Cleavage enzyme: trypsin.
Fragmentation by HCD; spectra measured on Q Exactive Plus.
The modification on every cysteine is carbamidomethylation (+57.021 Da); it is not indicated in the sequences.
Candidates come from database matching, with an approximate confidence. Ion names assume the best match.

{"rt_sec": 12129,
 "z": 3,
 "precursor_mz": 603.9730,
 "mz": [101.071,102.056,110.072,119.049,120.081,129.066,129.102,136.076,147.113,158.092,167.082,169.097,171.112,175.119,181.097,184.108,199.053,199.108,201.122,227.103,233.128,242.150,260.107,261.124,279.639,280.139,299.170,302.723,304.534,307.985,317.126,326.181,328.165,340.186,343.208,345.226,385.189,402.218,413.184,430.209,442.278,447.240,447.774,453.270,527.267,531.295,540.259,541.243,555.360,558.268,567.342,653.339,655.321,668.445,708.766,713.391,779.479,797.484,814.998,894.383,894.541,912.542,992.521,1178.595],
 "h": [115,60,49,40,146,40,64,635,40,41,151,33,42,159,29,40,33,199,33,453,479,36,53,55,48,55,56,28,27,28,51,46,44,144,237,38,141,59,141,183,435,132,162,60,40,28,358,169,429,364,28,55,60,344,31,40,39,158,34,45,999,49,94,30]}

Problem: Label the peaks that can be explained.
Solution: a1 = 101.071, immonium E = 102.056, immonium Y = 136.076, y1-17 = 158.092, int(GL) = 171.112, y1 = 175.119, int(PE-28) = 199.108, int(PE) = 227.103, int(PY-28) = 233.128, int(LQ) = 242.150, b2 = 260.107, int(PY) = 261.124, int(GLQ) = 299.170, b3 = 317.126, int(PEI) = 340.186, y3-98 = 343.208, a4 = 402.218, b4-17 = 413.184, b4 = 430.209, y4-98 = 442.278, y8-98(2+) = 447.774, int(PEIL) = 453.270, y4 = 540.259, b5-17 = 541.243, y5-98 = 555.360, b5 = 558.268, y5 = 653.339, b6 = 655.321, y6-98 = 668.445, int(PYPEIL) = 713.391, y7-98 = 797.484, y8-98 = 894.541, y8 = 992.521

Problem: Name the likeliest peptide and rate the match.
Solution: QMGLQPYPEILVVS[+79.9663]R
P(correct): 99%

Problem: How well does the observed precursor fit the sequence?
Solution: A theoretical m/z of 603.9705 puts the error at +4.2 ppm.

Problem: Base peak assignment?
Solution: m/z 894.541 represents y8-98, namely the last 8 residues (PEILVVSR), charge 1+ after loss of phosphoric acid.